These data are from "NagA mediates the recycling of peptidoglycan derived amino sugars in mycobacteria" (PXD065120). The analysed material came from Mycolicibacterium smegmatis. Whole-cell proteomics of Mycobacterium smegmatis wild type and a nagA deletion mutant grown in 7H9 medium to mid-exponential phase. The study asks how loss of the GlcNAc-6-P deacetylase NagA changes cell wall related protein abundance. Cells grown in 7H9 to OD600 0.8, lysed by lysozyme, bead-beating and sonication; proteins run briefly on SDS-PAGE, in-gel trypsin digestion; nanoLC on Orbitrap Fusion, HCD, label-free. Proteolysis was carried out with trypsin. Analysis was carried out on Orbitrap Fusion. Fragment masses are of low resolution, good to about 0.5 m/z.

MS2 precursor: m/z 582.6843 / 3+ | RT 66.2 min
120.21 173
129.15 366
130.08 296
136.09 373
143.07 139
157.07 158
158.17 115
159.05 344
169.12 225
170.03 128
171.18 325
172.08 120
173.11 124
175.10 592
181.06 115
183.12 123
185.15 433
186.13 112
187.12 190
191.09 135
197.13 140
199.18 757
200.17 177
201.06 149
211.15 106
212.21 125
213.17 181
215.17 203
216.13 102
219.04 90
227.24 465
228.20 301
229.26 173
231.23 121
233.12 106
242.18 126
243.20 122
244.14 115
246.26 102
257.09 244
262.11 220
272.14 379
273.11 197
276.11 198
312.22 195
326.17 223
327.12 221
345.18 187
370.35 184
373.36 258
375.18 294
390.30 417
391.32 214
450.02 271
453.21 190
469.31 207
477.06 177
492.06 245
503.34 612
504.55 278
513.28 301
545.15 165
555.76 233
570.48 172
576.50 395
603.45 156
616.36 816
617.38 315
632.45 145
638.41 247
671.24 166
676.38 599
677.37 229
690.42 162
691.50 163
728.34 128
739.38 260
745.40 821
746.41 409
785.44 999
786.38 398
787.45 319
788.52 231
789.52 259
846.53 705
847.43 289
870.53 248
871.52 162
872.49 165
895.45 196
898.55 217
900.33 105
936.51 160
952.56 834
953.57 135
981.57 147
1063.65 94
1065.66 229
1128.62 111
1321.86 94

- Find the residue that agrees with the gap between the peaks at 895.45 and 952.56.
  Measured gap 57.11 versus residue mass 57.02: a match to glycine (G).

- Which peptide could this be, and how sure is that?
  ILVVGAGAIGGVTAAHLAR
Conf.: almost certain, 99%
Lower-ranked matches: nothing close

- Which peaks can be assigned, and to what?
  - 175.10: y1
- 199.18: a2
- 227.24: b2
- 246.26: y2
- 326.17: b3
- 477.06: y10^2
- 638.41: y6
- 739.38: y7
- 895.45: y9
- 952.56: y10
- 953.57: y10 iso1
- 1065.66: y11
- 1321.86: y15